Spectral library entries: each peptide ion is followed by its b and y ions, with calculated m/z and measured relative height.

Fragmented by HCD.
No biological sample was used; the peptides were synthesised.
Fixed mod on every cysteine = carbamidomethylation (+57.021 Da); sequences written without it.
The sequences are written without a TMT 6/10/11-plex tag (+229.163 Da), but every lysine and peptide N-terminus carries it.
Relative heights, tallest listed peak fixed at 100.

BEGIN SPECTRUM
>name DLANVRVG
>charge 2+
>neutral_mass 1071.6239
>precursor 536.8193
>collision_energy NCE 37
m/z,I,label
175.1077,6,y2
331.2088,7,y3
345.1971,34,b1
449.7690,36,b6++
458.2812,25,b2
499.3032,4,b7++
529.3184,46,b3
544.3202,7,y5
615.3573,21,y6
643.3613,100,b4
728.4413,84,y7
742.4297,31,b5
END SPECTRUM

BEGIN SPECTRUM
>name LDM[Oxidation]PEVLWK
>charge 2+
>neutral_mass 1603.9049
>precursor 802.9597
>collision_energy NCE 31
m/z,I,label
343.2543,24,b1
376.2757,38,y1
458.2812,100,b2
500.8051,2,y6++
562.3550,42,y2
605.3166,17,b3
675.4391,29,y3
774.5075,14,y4
831.4120,8,b5
903.5501,4,y5
930.4804,10,b6
1000.6029,49,y6
1043.5645,11,b7
1147.6383,13,y7
1229.6438,4,b8
1262.6653,5,y8
END SPECTRUM

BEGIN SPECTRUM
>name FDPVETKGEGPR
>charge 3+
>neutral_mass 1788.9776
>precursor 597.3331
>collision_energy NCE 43
m/z,I,label
175.1190,17,y1
272.1717,5,y2
329.1932,44,y3
377.2386,19,b1
436.7612,2,y6++
458.2358,3,y4
487.2850,9,y7++
492.2656,100,b2
515.2573,9,y5
551.8063,2,y8++
589.3184,10,b3
601.3406,3,y9++
638.3711,2,b7++
649.8669,52,y10++
666.8818,4,b8++
688.3867,6,b4
707.3804,4,y11++
731.4031,6,b9++
759.9139,3,b10++
808.4402,4,b11++
817.4293,17,b5
872.5151,3,y6
973.5628,3,y7
1102.6053,3,y8
1298.7266,2,y10
END SPECTRUM

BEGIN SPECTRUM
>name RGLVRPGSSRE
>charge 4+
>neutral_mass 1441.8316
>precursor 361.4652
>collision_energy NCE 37
m/z,I,label
148.0604,10,y1
193.6393,14,b1++
222.1500,15,b2++
271.1870,8,b5+++
278.6920,31,b3++
316.6536,14,y6++
328.2263,35,b4++
351.5557,4,b8+++
380.5664,12,b9+++
391.1936,19,y3
394.7041,11,y7++
444.2383,43,y8++
478.2256,49,y4
500.7803,12,y9++
529.2911,22,y10++
535.2471,81,y5
556.3768,13,b3
570.3459,17,b9++
632.2998,100,y6
655.4453,14,b4
END SPECTRUM

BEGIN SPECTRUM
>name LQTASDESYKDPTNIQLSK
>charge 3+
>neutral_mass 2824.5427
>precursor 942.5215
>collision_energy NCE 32
m/z,I,label
343.2543,12,b1
376.2757,9,y1
463.3078,12,y2
471.3128,8,b2
565.3425,1,y8++
572.3605,5,b3
576.3918,8,y3
643.3976,4,b4
704.4504,10,y4
730.4297,2,b5
791.4299,9,b10++
801.4850,3,y10++
817.5345,4,y5
845.4566,11,b6
848.9434,100,b11++
883.0167,1,y11++
926.5327,9,y12++
931.5774,4,y6
947.9935,4,b13++
974.4992,3,b7
991.0540,11,y13++
1005.0150,9,b14++
1048.5674,2,y14++
1061.5570,7,b15++
1092.0835,4,y15++
1125.5863,6,b16++
1127.6021,2,y16++
1129.6779,34,y8
1178.1259,4,y17++
1182.1284,2,b17++
1242.1552,2,y18++
1244.7048,3,y9
1696.8794,1,b11
END SPECTRUM